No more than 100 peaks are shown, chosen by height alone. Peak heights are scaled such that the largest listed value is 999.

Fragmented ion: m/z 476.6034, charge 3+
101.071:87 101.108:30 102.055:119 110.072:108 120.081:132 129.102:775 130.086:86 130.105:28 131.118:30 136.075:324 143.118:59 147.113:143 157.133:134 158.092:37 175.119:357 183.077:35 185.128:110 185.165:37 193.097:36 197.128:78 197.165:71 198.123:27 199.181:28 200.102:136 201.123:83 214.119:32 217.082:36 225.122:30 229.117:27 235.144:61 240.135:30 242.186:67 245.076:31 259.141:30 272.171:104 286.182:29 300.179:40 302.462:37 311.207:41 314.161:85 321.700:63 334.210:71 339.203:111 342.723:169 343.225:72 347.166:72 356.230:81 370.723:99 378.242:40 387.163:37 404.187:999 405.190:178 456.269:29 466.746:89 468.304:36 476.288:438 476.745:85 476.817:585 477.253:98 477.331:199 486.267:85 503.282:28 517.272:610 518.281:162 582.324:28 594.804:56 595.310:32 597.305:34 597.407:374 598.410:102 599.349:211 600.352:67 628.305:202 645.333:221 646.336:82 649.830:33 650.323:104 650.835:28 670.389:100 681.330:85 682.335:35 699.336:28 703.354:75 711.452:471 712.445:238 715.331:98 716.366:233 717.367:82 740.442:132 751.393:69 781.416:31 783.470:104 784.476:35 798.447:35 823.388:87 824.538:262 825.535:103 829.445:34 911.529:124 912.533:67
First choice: KKNDILAQIGGDR
Confidence in the match: 99%
Modified residues: none; Theoretical neutral mass: 1426.7892 Da; Mass error: -0.6 ppm; Bond coverage: 9 of 12; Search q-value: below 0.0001; Observed mass: 1426.788 Da
Peak annotations: Imm-Q at 101.071, a1 at 101.108, b2(2+) at 129.102, int. LA-28 at 157.133, y1-17 at 158.092, y1 at 175.119, int. LA at 185.128, int. AQ at 200.102, int. DI-28 at 201.123, int. DI at 229.117, y5(2+) at 259.141, b5(2+) at 300.179, y6-18(2+) at 314.161, y3 at 347.166, y4-17 at 387.163, y4 at 404.187, y4 iso1 at 405.190, b8(2+) at 456.269, b4 at 486.267, y5 at 517.272, y5 iso1 at 518.281, b5-17 at 582.324, b5 at 599.349, b5 iso1 at 600.352, y6-17 at 628.305, y6 at 645.333, y6 iso1 at 646.336, y7-17 at 699.336, y7 at 716.366, y7 iso1 at 717.367, b7 at 783.470, b7 iso1 at 784.476, y8 at 829.445, b8 at 911.529, b8 iso1 at 912.533

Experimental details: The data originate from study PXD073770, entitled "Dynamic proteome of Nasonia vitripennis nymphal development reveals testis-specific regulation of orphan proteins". Sample from Nasonia vitripennis. enzyme=trypsin. The spectra were recorded on Q Exactive HF.